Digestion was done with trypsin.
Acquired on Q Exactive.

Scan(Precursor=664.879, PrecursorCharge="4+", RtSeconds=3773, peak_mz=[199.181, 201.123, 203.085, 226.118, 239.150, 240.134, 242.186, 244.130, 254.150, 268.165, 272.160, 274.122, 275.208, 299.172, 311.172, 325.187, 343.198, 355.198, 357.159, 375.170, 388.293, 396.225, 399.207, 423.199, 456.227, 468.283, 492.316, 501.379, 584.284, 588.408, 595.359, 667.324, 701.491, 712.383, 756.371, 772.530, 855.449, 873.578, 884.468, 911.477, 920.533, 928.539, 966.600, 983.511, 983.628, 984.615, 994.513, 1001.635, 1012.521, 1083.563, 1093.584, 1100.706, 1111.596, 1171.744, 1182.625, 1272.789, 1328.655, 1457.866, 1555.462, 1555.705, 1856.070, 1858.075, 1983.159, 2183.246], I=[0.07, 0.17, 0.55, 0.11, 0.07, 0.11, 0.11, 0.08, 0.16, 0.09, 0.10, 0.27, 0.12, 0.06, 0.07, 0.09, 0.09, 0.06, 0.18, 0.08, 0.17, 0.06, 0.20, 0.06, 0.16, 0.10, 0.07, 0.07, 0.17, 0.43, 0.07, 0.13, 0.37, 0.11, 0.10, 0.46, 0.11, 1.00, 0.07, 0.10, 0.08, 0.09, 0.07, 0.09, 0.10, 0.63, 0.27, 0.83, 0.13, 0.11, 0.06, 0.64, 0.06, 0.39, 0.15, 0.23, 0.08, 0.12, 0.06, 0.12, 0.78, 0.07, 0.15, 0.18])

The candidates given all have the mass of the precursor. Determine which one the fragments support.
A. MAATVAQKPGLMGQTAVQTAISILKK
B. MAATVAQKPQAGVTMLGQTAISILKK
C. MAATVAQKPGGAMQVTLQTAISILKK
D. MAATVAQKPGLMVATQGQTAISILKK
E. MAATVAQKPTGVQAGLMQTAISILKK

A, sequence MAATVAQKPGLMGQTAVQTAISILKK.

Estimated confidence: 0.99
Peak labels: 275.208 y2 +KK, 388.293 y3 +L, 501.379 y4 +I, 588.408 y5 +S, 701.491 y6 +I, 772.530 y7 +A, 873.578 y8 +T, 1001.635 y9 +Q, 1100.706 y10 +V, 1171.744 y11 +A, 1272.789 y12 +T, 1457.866 y14 +GQ, 1856.070 y18, 928.539 y18++, 2183.246 y21 +AQK, 203.085 b2 +MA, 274.122 b3 +A, 375.170 b4 +T, 983.628 y9-H2O, 984.615 y9-NH3, 492.316 y9-H2O++, 357.159 b4-H2O, 456.227 b5-H2O, 201.123 internal TV, 226.118 internal AAT-H2O, 242.186 internal LK, 244.130 internal AAT, 254.150 internal ATV-H2O, 268.165 internal PGL, 272.160 internal ATV, 299.172 internal VAQ, 343.198 internal AATV, 399.207 internal PGLM, 584.284 internal PGLMGQ